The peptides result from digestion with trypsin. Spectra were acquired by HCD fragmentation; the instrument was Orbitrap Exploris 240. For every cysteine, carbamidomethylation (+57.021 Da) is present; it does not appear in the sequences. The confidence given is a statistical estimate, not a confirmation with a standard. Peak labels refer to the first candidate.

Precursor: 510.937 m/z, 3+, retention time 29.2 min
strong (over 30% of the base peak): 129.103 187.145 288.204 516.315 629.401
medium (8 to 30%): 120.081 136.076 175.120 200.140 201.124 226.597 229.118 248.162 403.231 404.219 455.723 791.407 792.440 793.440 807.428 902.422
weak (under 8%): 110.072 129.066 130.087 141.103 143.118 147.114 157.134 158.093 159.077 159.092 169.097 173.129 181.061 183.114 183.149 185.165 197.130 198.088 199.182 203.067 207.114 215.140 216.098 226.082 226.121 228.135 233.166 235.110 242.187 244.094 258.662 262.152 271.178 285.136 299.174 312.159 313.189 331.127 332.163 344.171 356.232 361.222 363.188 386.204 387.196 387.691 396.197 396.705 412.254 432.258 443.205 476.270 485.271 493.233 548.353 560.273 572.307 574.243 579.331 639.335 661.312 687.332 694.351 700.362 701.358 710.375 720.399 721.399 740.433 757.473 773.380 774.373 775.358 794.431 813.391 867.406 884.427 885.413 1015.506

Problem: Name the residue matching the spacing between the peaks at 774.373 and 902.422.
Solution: The separation is 128.049, consistent with glutamine (Q) at residue mass 128.059.

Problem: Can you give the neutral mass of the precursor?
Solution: First m/z − 1.00728, then × 3: 1529.789 Da.

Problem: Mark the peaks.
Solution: 175.120: y1 +R; 288.204: y2 +I; 403.231: y3 +D; 516.315: y4 +L; 258.662: y4^2; 629.401: y5 +L; 242.187: b2 +LK; 356.232: b3 +N; 485.271: b4 +E; 572.307: b5 +S; 687.332: b6 +D; 344.171: b6^2; 774.373: b7 +S; 387.691: b7^2; 902.422: b8 +Q; 1015.506: b9 +L; 158.093: y1-NH3; 271.178: y2-NH3; 386.204: y3-NH3; 740.433: y6-NH3; 700.362: y12-H2O^2; 443.205: b8-NH3^2; 331.127: internal NES

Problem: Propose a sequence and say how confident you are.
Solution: LKNESDSQLLDIR - fairly confident

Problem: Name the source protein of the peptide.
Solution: Rhodanese-like domain-containing protein 4A, chloroplastic (STR4A, Q56XR7), residues 130 to 142 (shared; other genes: 4).